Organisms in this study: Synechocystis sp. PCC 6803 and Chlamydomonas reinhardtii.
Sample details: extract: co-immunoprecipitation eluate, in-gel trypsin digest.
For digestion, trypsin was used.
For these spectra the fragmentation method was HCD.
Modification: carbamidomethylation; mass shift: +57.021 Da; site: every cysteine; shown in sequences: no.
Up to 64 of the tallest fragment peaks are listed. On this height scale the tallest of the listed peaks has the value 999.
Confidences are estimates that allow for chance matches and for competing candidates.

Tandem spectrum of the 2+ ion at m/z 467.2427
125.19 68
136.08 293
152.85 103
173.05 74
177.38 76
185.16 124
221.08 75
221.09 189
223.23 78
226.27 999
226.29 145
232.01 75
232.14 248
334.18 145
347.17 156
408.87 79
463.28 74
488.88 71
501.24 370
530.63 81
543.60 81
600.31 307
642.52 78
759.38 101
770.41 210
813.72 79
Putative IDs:
1. YGLVGPN[Deamidated]GR (very strong, 98%)
Elemental formula: C41H64N12O13 | Monoisotopic mass: 932.4716 Da | Mass error: -0.8 ppm | Protein: ABC transporter domain-containing protein (CHLRE_01g034950v5, A0A2K3E754) | Protein positions: 211-219 | Order not fixed by the main ion series: G5-P6, G8-R9
Peak labels: immonium Y at 136.08; internal N[Deamidated]G at 173.05; b2 at 221.09; y2 at 232.14; b3 at 334.18; y3 at 347.17; y5 at 501.24; y6 at 600.31; y8 at 770.41